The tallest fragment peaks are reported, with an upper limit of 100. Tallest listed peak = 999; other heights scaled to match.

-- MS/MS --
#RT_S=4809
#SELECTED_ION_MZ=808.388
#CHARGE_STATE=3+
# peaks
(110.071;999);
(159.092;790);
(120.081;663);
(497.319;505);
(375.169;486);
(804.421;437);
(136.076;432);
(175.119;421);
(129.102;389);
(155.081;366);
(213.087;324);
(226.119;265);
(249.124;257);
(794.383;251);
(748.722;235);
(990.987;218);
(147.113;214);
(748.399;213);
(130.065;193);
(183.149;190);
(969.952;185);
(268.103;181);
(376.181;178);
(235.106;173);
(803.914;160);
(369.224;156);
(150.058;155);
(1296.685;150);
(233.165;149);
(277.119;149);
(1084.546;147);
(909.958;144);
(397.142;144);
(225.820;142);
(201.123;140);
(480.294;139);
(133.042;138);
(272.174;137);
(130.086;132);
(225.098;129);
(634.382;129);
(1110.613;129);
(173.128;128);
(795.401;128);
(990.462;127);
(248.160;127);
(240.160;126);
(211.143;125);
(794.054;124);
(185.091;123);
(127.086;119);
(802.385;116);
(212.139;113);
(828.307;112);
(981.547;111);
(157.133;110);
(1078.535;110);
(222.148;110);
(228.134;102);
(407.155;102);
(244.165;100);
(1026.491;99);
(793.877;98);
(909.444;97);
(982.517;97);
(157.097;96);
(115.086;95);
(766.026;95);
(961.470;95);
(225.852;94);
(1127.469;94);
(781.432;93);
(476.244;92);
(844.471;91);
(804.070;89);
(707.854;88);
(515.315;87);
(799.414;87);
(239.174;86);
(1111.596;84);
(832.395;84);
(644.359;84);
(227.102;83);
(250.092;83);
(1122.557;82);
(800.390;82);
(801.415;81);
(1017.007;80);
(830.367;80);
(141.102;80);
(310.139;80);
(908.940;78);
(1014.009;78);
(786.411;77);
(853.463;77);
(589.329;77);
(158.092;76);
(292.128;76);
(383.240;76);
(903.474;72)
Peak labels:
147.113 → y1 +K
497.319 → y4 +PPR
634.382 → y5 +H
781.432 → y6 +F
981.547 → y8 +SL
1110.613 → y9 +E
1296.685 → y10 +W
1014.009 → y17²⁺
1078.535 → y18²⁺ +E
268.103 → b2 +(carb)-SH
397.142 → b3 +E
828.307 → b8
1127.469 → b10 +WI
129.102 → y1-H2O
130.086 → y1-NH3
383.240 → y3-NH3
480.294 → y4-NH3
250.092 → b2-H2O
802.385 → parent-H2O³⁺
110.071 → imm. H
120.081 → imm. F
159.092 → imm. W
Proposed sequence: (carb)-SHEGTSGEWIWESLFHPPRK, high, 85%
Modified residues: carbamylation on the N-terminus
Monoisotopic mass: 2422.1454 Da
Share of listed intensity explained: 33%
Neutral mass: 2422.142 Da

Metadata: The material is from Homo sapiens. The sample: strain: Expi293F; material: purified recombinant PBAF complex bound to acetylated nucleosome; treatment: DSS cross-linking with ADP-BeF3. Peptides were generated by digestion with trypsin. Setup: Q Exactive, HCD.